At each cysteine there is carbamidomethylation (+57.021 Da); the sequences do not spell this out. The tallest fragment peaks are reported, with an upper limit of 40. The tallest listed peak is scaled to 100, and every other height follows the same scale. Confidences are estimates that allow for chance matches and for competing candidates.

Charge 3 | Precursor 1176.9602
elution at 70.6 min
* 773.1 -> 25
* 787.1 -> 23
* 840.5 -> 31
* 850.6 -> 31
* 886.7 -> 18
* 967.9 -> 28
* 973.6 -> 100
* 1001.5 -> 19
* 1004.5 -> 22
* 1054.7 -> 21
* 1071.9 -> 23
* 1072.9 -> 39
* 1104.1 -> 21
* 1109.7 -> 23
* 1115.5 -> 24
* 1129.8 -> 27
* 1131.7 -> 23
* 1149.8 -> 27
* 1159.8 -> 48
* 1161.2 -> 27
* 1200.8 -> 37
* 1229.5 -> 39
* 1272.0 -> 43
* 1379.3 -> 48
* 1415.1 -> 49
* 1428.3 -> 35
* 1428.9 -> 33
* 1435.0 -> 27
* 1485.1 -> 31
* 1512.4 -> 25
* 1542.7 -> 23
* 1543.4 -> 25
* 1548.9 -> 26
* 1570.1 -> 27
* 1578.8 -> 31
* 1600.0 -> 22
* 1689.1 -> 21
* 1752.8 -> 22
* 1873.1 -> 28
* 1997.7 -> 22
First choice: DSKNDIVLSVTELNKNPLNYAQVSVLADDILK
Reliability: 99%
Modifications: none; Chemical formula: C155H258N40O53; Precursor mass error: -3.8 ppm; Explained intensity: 58%; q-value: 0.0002; Precursor neutral mass: 3527.859 Da; Stretches of unproven order: D1-S2, N4-V7, L8-V10, T11-L13, N16-L18, V25-L26, A27-D29, I30-K32
Peak identities: {"y8": 886.7, "y9": 973.6, "y10": 1072.9, "y11": 1200.8, "y12": 1272.0, "y13": 1435.0, "y14": 1548.9, "y17": 1873.1, "y18^2+": 1001.5, "y25^2+": 1379.3, "y29^2+": 1600.0, "y30^3+": 1109.7, "b10": 1071.9, "b13": 1415.1, "b20^2+": 1129.8, "b22^2+": 1229.5, "b26^2+": 1428.3, "b29^2+": 1578.8, "b28-H2O^2+": 1512.4, "b29-H2O^2+": 1570.1, "b10-NH3 or y10-H2O": 1054.7}

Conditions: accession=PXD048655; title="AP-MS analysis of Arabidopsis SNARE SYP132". The sample derives from Arabidopsis thaliana. Experimental condition: material: plasma membrane fraction, GFP-trap co-immunoprecipitate. Cleavage enzyme: trypsin. Note that the data were acquired on LTQ Orbitrap Elite with CID fragmentation. Fragment masses are of low resolution, good to about 0.5 m/z.